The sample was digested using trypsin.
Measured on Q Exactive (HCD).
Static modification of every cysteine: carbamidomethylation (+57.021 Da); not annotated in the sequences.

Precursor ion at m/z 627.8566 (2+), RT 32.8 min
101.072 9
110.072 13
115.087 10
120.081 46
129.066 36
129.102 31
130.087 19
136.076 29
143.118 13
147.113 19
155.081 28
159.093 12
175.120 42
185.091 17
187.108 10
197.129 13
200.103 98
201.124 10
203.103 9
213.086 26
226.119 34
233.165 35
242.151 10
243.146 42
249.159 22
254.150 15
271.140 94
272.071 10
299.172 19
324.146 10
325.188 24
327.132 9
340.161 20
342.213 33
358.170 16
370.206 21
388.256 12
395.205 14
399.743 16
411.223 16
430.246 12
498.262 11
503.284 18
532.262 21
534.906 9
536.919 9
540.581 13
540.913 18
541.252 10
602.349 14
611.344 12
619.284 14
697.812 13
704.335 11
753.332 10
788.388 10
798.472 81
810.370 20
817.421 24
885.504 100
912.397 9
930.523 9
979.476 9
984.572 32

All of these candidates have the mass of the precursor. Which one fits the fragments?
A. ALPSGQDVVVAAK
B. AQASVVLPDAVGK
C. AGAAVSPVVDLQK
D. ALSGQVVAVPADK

AGAAVSPVVDLQK (C). b and y ions with a match: 2 for A, 7 for B, 12 for C and 3 for D.

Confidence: 0.99
Annotated peaks: 101.072 (a2+), 129.066 (b2+), 129.102 (y1-H2O+), 130.087 (y1-NH3+), 147.113 (y1+), 185.091 (int SP), 187.108 (int VS), 197.129 (int PV), 200.103 (b3+), 242.151 (int LQ), 243.146 (a4+), 271.140 (b4+), 299.172 (int GAAV), 342.213 (a5+), 370.206 (b5+), 388.256 (y3+), 399.743 (y7++), 411.223 (int PVVD), 503.284 (y4+), 602.349 (y5+), 798.472 (y7+), 885.504 (y8+), 984.572 (y9+)